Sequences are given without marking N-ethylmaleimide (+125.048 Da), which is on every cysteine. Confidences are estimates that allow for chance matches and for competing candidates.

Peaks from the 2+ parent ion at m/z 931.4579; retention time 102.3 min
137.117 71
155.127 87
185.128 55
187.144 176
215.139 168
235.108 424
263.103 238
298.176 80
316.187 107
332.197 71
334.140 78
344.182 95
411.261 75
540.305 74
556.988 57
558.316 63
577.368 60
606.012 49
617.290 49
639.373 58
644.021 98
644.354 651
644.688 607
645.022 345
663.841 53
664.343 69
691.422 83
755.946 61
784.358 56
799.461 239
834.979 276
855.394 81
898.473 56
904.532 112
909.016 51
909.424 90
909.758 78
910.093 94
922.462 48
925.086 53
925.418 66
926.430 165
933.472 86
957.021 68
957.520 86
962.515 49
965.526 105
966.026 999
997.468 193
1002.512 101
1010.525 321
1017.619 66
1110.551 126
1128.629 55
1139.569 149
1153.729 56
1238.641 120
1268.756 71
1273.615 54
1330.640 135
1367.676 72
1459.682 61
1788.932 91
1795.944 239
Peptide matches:
#1 IAFAEGYLAAANSEDSPK(+8): 90%
PTMs: a heavy SILAC label on K18
Molecular formula: C76[13C]6H124N18[15N]2O29
Error: +1.5 ppm
Bonds covered: 11 of 17
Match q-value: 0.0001
Protein: ATP-dependent zinc metalloprotease YME1L (YME1L, F3YDF1)
Species: Drosophila melanogaster
Stretches of unproven order: I1-A2, N12-P17
Marked peaks:
y1-H2O 137.117
y1 155.127
b2 185.128
b3 332.197
y7 784.358
y8 855.394
y9 926.430
y10 997.468
y11 1110.551
y12 1273.615
y13 1330.640
y14 1459.682

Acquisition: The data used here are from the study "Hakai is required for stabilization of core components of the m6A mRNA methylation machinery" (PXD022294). Source organism: Drosophila melanogaster. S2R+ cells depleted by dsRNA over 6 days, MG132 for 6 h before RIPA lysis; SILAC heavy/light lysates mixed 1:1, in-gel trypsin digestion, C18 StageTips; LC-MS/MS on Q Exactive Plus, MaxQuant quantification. The sample: strain: S2R+; material: cells; silac mix: Hakai knockdown (heavy) vs lacZ control knockdown (light), forward. The protease used was trypsin. Run on Q Exactive Plus, fragmented with HCD.